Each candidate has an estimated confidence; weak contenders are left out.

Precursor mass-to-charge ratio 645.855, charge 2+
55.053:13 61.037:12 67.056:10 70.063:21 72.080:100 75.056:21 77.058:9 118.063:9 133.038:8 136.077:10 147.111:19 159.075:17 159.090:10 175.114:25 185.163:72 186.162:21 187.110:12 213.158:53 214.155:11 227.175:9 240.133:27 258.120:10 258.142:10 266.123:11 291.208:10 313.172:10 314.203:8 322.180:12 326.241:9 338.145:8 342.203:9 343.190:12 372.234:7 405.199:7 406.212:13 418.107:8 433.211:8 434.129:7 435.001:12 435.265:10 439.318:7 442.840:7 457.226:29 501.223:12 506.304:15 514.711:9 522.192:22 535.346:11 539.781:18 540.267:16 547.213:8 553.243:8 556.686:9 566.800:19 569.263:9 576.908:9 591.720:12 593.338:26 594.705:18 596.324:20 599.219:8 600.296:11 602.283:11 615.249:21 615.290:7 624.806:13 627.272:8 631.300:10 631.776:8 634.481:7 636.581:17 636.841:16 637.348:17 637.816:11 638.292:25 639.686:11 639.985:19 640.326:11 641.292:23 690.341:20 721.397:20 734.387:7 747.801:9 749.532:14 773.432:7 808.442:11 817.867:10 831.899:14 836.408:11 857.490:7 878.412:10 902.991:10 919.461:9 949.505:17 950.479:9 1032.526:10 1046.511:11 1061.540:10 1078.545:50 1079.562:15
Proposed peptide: VIEDLQSALFR (prob. 99%)
Calculated monoisotopic mass: 1289.6980 Da | Backbone bonds with an ion: 9 of 10 | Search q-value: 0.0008 | From protein: Uncharacterized protein (L484_001366, W9SDG9) | Position in protein: 44-54 | Precursor neutral mass: 1289.695 Da
Peak annotations: 72.080 is V immonium, 185.163 is a2, 213.158 is b2, 314.203 is a3, 322.180 is y2, 342.203 is b3, 435.265 is y3, 457.226 is b4, 506.304 is y4, 539.781 is y9(2+), 593.338 is y5, 596.324 is y10(2+), 636.841 is precursor-18(2+), 637.348 is precursor-17(2+), 721.397 is y6, 949.505 is y8, 1061.540 is y9-17, 1078.545 is y9

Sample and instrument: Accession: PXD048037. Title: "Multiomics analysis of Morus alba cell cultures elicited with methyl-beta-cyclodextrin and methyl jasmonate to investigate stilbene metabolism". The biological material was derived from Morus alba. Experimental condition: material: suspension culture cells; extract: total protein, phenol extraction, tryptic digest. Cleaved with trypsin. The instrument was 6550 iFunnel Q-TOF LC/MS, and the fragmentation method was CID.